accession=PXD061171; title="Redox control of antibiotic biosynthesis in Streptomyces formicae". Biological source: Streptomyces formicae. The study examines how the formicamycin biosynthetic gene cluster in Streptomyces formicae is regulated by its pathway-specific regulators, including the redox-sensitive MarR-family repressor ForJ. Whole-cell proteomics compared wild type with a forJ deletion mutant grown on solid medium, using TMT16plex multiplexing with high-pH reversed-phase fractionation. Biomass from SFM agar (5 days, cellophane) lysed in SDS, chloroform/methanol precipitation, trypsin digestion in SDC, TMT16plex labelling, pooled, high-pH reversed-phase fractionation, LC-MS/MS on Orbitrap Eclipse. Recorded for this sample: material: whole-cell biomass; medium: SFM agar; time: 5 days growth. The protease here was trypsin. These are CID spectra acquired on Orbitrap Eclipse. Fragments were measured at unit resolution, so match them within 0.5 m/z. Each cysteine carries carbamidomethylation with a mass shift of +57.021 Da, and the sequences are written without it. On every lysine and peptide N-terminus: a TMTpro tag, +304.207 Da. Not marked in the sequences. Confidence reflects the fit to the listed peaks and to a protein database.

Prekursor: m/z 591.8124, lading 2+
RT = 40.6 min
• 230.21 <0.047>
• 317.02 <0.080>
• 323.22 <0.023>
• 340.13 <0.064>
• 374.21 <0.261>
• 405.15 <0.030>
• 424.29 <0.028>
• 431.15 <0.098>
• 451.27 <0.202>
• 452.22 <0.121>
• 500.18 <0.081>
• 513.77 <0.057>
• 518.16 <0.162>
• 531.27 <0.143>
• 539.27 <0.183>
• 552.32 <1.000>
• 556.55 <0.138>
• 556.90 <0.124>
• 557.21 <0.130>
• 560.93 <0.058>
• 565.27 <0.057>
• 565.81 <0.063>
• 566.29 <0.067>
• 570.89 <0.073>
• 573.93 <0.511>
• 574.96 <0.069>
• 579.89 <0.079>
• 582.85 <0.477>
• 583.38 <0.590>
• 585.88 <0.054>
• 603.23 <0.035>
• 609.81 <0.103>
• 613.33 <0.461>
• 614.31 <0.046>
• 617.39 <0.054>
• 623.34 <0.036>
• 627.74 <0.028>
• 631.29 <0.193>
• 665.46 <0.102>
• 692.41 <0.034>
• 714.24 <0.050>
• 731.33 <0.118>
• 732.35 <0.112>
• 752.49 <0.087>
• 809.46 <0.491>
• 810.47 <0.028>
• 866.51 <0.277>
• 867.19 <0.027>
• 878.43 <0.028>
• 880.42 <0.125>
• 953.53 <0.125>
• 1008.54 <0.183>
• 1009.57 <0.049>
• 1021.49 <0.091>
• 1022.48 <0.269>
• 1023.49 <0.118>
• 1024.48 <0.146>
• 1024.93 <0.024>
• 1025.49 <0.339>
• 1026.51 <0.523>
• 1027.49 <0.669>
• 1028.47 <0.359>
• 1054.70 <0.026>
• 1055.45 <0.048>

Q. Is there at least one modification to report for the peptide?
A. Nope.

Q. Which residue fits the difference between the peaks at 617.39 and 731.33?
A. Here the gap is 113.94, a match for asparagine (N) with its residue mass of 114.04.

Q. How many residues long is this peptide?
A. Residues: 8.

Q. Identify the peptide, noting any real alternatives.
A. FNGGEAQR 0.98

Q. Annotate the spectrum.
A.
  374.21 y3
  424.29 a1
  566.29 b2
  582.85 p-H2O++
  617.39 y6
  623.34 b3
  714.24 y7-NH3
  731.33 y7
  809.46 b5
  810.47 b5 isotope
  880.42 b6
  1008.54 b7
  1009.57 b7 isotope

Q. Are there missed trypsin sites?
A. Zero missed sites.

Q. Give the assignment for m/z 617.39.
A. The signal at m/z 617.39 is annotated y6: the last 6 residues (GGEAQR), charge 1+.

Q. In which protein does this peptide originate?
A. Aldehyde dehydrogenase family protein (KY5_5834, A0A291QGX0), residues 118 to 125 (shared; other genes: 1).